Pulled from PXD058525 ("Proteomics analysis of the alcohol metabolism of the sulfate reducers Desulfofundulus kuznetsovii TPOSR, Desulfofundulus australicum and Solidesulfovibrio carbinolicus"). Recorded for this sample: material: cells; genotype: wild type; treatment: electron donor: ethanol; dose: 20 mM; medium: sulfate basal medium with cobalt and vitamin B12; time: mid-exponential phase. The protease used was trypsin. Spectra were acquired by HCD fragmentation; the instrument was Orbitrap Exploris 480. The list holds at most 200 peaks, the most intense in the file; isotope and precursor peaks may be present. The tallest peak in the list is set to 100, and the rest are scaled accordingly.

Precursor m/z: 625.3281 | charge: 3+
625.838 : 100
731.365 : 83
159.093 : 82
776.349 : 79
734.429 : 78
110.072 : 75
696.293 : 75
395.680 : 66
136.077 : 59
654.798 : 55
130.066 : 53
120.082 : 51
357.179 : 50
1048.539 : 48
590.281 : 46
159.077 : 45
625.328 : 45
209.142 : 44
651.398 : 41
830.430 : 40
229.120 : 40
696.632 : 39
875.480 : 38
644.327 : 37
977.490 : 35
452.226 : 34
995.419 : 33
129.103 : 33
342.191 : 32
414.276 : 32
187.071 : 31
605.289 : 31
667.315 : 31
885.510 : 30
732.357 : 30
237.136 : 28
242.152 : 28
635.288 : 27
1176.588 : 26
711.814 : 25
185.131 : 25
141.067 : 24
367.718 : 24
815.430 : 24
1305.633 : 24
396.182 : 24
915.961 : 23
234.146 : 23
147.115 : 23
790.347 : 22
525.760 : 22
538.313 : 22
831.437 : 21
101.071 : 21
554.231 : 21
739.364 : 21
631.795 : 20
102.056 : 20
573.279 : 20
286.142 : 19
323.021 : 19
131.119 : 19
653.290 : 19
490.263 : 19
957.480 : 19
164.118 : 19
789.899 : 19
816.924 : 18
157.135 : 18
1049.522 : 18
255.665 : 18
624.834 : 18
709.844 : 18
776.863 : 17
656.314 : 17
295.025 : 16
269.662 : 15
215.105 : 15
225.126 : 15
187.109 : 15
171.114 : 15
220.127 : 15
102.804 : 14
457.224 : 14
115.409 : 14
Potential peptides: {"IQDIVEQAFVSANHFR": "99%"}
Mods: none; Formula: C84H128N24O25; Calculated mass: 1872.9482 Da; Precursor mass error: +7.6 ppm; Matched intensity: 24%; Cleavages seen: 10 of 15; Neutral mass: 1872.962 Da
Peak identities: 101.071 (imm Q), 102.056 (imm E), 110.072 (imm H), 120.082 (imm F), 225.126 (b2-NH3), 242.152 (b2), 357.179 (b3), 573.279 (y4), 625.328 (precursor+++), 644.327 (y5), 731.365 (y6), 816.924 (y14++), 830.430 (y7), 831.437 (y7 M+1), 977.490 (y8), 1048.539 (y9), 1176.588 (y10), 1305.633 (y11)